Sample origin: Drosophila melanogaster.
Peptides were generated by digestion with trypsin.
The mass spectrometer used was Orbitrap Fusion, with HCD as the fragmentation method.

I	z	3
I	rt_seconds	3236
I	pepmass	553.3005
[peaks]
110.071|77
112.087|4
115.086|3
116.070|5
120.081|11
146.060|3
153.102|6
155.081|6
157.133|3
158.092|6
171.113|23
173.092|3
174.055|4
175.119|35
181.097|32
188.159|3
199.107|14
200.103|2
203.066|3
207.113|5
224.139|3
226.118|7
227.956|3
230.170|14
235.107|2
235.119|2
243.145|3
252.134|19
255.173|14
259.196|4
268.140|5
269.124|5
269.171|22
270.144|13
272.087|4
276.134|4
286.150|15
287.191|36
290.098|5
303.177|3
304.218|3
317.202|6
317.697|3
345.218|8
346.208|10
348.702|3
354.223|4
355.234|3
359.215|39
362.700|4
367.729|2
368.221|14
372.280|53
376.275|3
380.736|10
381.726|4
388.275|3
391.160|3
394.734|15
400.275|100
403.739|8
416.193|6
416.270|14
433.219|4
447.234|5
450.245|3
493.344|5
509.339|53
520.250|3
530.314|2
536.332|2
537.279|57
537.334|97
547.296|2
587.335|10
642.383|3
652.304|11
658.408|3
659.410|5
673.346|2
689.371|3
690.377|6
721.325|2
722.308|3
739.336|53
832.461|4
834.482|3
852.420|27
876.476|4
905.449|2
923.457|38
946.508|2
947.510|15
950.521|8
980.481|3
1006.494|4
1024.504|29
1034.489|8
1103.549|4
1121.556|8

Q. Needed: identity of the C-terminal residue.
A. Arginine [R].

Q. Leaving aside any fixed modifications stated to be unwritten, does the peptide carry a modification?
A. Yes: a TMT 6/10/11-plex tag on the N-terminus.

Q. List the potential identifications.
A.
#1 [TMT6plex]-GLHPTAISDSFQR, 99%

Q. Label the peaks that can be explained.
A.
immonium H 110.071
immonium R-NH3 112.087
immonium F 120.081
int(TA-H2O) 155.081
y1-NH3 158.092
int(PT-CO) 171.113
int(TA) 173.092
y1 175.119
int(PT-H2O) 181.097
int(PT) 199.107
int(SD) 203.066
int(SF-CO) 207.113
cleaved tag 230.170
int(SF) 235.107
int(HP) 235.119
int(PTA-H2O) 252.134
a1 259.196
b3^2 269.171
int(PTA) 270.144
int(SDS-H2O) 272.087
int(FQ) 276.134
y2-NH3 286.150
b1 287.191
int(SDS) 290.098
y2 303.177
b4^2 317.697
b5-H2O^2 359.215
b5^2 368.221
a2 372.280
b6-H2O^2 394.734
b2 400.275
b6^2 403.739
y3-NH3 433.219
y3 450.245
a3 509.339
y4-NH3 520.250
y4 537.279
b3 537.334
parent-H2O^3 547.296
y5 652.304
y6-H2O 721.325
y6-NH3 722.308
y6 739.336
y7 852.420
y8-H2O 905.449
y8 923.457
y9-H2O 1006.494
y9 1024.504
y10-H2O 1103.549
y10 1121.556

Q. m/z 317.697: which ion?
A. Ion b4^2 is the peak at m/z 317.697: the first 4 residues (GLHP), charge 2+.

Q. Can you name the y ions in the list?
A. y1, y2, y3, y4, y5, y6, y7, y8, y9 and y10.